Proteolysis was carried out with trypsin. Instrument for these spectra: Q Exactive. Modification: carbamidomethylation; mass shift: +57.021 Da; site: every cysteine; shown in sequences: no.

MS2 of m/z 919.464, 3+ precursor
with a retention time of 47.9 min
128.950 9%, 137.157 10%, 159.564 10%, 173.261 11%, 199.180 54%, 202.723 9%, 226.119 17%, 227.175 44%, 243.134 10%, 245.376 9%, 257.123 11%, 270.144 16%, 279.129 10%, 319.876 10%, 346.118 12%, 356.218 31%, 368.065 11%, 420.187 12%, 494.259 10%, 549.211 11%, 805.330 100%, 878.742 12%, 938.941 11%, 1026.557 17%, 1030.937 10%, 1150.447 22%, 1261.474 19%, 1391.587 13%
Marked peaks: 257.123 (y_2 +TH), 420.187 (y_3 +Y), 805.330 (y_6 +PQC), 1150.447 (y_9 +CGQ), 1391.587 (y_11 +IQ), 227.175 (b_2 +LI), 356.218 (b_3 +E), 1261.474 (y_10-NH3), 199.180 (a_2), 226.119 (internal QP), 243.134 (internal IE), 346.118 (internal QCG), 549.211 (internal PQCY)
First choice: LIEVSSPITLQALIQCGQPQCYTH, 90%
Mods: only the fixed ones
Explained intensity: 68%
Cleavages seen: 7 of 23
Specificity: one end was not made by the enzyme
Stretches of unproven order: V4-L13, I14-Q15, C16-Q18, P19-C21, T23-H24